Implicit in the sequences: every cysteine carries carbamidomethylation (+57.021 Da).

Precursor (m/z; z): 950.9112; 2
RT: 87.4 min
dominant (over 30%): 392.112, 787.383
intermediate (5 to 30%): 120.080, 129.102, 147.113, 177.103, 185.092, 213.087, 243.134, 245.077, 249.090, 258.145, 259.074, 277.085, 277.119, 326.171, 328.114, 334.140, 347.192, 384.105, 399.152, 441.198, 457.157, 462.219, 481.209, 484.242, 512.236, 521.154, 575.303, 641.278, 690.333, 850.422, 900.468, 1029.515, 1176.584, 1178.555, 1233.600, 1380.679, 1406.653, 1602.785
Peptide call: M[Oxidation]EDEFGFEIPDIDAEK [firm]
PTMs: oxidation on M1
Monoisotopic mass: 1899.8084 Da
Precursor error: -0.3 ppm
Intensity explained: 88%
Protein: Acyl carrier protein, mitochondrial (NDUFAB1, O14561)
Protein's organism: Homo sapiens
Neutral mass: 1899.808 Da
Stretches of unproven order: M1-E2, A14-E15
Peak assignments: 147.113 y1, 347.192 y3, 462.219 y4, 575.303 y5, 690.333 y6, 787.383 y7, 900.468 y8, 1029.515 y9, 1176.584 y10, 1233.600 y11, 1380.679 y12, 277.085 b2, 392.112 b3, 521.154 b4, 129.102 y1-H2O, 258.145 y2-H2O, 213.087 b2-CH4SO, 259.074 b2-H2O, 328.114 b3-CH4SO, 457.157 b4-CH4SO, 249.090 a2, 243.134 internal EI, 245.077 internal ED, 277.119 internal EF, 326.171 internal IPD, 334.140 internal EFG, 441.198 internal PDID, 481.209 internal EFGF, 512.236 internal PDIDA, 641.278 internal PDIDAE, 120.080 immonium F

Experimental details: Taxon: Homo sapiens. Sample details: clinical group: histologically normal; time: fetal; material: liver; extract: basic reversed-phase peptide fractionation; method: basic reversed-phase fractionation, LTQ Orbitrap Elite; fraction: 17. The peptide ions were fragmented by HCD.